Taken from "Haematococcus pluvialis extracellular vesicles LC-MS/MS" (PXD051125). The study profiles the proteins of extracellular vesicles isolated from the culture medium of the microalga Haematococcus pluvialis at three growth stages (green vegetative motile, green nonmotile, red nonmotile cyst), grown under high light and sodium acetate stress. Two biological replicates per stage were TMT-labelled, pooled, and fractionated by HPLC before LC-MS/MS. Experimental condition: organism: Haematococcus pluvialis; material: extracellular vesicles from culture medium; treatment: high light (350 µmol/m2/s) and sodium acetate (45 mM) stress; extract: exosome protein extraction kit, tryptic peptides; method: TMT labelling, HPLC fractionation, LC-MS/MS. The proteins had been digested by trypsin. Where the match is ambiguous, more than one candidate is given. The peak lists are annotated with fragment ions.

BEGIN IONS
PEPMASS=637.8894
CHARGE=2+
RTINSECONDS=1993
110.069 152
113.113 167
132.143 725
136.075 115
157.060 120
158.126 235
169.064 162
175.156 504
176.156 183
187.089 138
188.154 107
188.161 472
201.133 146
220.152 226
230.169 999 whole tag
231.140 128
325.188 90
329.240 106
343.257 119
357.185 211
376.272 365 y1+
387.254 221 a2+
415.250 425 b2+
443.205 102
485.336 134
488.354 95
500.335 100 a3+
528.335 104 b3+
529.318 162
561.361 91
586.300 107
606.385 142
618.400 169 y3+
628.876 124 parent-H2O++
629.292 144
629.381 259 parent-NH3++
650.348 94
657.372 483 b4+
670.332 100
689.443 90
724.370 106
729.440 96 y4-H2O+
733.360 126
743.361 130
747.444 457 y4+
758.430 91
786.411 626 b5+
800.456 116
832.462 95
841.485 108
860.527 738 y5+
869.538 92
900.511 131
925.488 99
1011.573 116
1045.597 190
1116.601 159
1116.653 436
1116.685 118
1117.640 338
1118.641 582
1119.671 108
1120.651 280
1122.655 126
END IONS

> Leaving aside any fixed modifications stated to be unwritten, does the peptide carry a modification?
Yes. Modification entry: a TMT 6/10/11-plex tag on the N-terminus and a TMT 6/10/11-plex tag on K7.

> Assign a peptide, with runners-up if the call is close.
- [TMT6plex]-NALEEIK[TMT6plex], probability 95%